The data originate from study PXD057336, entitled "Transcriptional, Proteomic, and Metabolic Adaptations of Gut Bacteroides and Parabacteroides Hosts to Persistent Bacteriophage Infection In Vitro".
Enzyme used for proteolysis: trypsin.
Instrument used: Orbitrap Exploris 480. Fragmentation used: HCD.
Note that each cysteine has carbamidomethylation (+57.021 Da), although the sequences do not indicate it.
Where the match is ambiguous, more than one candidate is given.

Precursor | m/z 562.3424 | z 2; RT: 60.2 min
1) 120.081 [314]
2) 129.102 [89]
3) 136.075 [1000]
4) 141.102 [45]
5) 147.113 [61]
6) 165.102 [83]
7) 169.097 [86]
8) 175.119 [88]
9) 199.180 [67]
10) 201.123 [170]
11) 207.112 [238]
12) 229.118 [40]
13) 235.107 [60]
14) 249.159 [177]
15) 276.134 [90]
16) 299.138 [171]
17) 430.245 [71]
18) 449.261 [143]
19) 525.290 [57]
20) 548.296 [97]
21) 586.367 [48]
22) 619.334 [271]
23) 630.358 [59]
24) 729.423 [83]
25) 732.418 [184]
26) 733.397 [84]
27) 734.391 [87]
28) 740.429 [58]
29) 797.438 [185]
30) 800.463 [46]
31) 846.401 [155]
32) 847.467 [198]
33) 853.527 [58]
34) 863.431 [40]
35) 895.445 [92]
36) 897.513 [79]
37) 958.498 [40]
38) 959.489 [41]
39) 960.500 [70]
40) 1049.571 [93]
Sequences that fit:
- LIPAVAINQGK, 0.90
Formula: C51H90N14O14; Monoisotopic mass: 1122.6761 Da; Measured neutral mass: 1122.670 Da; Order not fixed by the main ion series: A6-G10
Matched peaks: 449.261 is y9++, 129.102 is y1-H2O, 729.423 is y7, 897.513 is y9, 199.180 is a2, 147.113 is y1, 630.358 is y6, 800.463 is y8